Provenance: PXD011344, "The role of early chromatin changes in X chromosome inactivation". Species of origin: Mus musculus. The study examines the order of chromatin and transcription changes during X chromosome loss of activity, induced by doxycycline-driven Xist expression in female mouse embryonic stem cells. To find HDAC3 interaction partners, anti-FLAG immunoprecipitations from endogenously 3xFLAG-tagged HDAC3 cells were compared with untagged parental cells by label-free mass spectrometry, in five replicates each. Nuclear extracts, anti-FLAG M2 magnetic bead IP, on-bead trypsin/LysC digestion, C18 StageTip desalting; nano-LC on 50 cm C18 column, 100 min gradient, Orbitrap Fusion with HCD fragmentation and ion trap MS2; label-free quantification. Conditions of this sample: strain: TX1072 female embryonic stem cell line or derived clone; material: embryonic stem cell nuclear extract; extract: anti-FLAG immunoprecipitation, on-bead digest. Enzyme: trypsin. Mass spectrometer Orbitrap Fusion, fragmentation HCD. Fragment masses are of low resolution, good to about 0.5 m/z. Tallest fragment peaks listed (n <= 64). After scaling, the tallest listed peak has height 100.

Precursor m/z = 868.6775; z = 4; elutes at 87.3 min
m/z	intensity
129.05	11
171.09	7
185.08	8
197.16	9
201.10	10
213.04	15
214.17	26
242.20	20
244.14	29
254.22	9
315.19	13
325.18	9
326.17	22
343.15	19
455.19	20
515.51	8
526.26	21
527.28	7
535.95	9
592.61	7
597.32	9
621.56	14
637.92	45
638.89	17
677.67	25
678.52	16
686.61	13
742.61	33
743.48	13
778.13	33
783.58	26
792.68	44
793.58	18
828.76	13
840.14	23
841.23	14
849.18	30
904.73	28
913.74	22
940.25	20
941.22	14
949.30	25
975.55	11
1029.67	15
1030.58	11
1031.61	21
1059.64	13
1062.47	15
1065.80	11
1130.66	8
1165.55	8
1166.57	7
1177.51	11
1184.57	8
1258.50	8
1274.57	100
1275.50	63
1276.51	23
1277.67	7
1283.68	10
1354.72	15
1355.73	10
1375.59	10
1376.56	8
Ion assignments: 244.14 y2+, 315.19 y3+, 975.55 y9+, 1062.47 y10+, 1177.51 y11+, 1274.57 y12+, 637.92 y12++, 1375.59 y13+, 242.20 b2+, 343.15 b3+, 686.61 b13++, 792.68 b15++, 849.18 b16++, 913.74 b17++, 949.30 b18++, 129.05 y1-H2O+, 597.32 y6-NH3+, 325.18 b3-H2O+, 326.17 b3-NH3+, 1184.57 b11-NH3+, 1283.68 b12-NH3+, 1354.72 b13-NH3+, 840.14 b16-H2O++, 214.17 a2+, 1275.50 y12+ M+1, 1355.73 b13-NH3+ M+1, 1376.56 y13+ M+1
Interpretation: QITPPTAELHLVAPDLEALSTPDSCEENNAAPK (99%)
Modifications: none; Monoisotopic mass: 3470.6875 Da; Intensity explained: 53%; Bonds covered: 14 of 32; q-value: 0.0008